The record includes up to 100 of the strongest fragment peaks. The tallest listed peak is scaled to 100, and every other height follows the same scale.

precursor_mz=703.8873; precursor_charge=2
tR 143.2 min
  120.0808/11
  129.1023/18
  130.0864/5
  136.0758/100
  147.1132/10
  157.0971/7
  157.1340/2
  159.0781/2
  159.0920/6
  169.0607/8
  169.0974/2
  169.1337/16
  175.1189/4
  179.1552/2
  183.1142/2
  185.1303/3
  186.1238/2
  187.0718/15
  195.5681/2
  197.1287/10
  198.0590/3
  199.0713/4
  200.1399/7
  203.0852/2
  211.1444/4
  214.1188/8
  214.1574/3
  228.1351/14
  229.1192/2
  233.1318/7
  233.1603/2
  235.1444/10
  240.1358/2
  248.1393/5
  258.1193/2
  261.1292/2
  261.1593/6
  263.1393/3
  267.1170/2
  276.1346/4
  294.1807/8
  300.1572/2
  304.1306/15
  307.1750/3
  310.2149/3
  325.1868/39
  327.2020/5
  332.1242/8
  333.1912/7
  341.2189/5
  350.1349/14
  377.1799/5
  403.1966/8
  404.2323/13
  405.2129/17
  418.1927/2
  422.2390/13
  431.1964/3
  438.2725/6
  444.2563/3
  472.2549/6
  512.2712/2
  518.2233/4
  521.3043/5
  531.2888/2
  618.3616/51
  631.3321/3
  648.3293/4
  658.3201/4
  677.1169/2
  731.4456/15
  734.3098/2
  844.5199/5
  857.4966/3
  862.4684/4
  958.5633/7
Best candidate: EGYVNLLPVQFK 99%
Modified residues: none; Backbone bonds with an ion: 10 of 11; From protein: Ribosomal RNA large subunit methyltransferase A (rrmA, B4EYJ4); Location: 32-43; Order not shown by the fragments: E1-G2
Peak identities: immonium F (120.0808) | y1-H2O (129.1023) | y1-NH3 (130.0864) | immonium Y (136.0758) | y1 (147.1132) | a2 (159.0781) | b2-H2O (169.0607) | internal PV-CO (169.1337) | internal VN-CO (186.1238) | b2 (187.0718) | internal PV (197.1287) | internal NL-CO (200.1399) | internal LP (211.1444) | internal VN (214.1188) | internal NL (228.1351) | internal YV-CO (235.1444) | internal QF-CO (248.1393) | internal YV (263.1393) | internal QF (276.1346) | y2 (294.1807) | internal LPV (310.2149) | internal PVQ (325.1868) | internal VNL (327.2020) | b3-H2O (332.1242) | internal NLL (341.2189) | b3 (350.1349) | internal YVN (377.1799) | y3-H2O (404.2323) | y3-NH3 (405.2129) | y3 (422.2390) | b4-H2O (431.1964) | internal NLLP (438.2725) | internal PVQF (472.2549) | y4 (521.3043) | y5 (618.3616) | b6-H2O (658.3201) | y6 (731.4456) | y7 (844.5199) | y8 (958.5633)

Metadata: The study's record names Candida albicans and Proteus mirabilis HI4320. The sample: strain: HI4320; medium: KBM cell culture medium; treatment: none (unconditioned medium); time: 5 h. For digestion, trypsin was used. Acquired on Q Exactive HF.